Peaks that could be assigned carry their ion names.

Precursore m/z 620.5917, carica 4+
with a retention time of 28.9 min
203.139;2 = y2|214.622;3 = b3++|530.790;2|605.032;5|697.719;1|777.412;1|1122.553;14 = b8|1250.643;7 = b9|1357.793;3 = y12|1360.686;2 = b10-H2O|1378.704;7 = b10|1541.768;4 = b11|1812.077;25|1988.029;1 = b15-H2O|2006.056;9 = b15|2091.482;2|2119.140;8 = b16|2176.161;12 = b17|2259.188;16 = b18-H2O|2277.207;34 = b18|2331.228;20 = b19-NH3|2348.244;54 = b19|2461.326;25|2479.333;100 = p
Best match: RRDQKWHDKQYKKAHLGTAL (99%)
Modified residues: none | Molecular formula: C110H175N37O29 | Monoisotopic mass: 2478.3356 Da | Matched intensity: 83% | Bond coverage: 10 of 19 | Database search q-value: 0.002 | From protein: Small ribosomal subunit protein uS12 (RPS23, P62266) | Position in protein: 17-36 | Stretches of unproven order: R1-D3, Q4-D8, K12-H15

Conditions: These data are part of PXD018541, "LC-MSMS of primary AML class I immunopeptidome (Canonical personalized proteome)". The sample was sourced from Homo sapiens. Undigested sample; no protease applied. The data come from Q Exactive HF.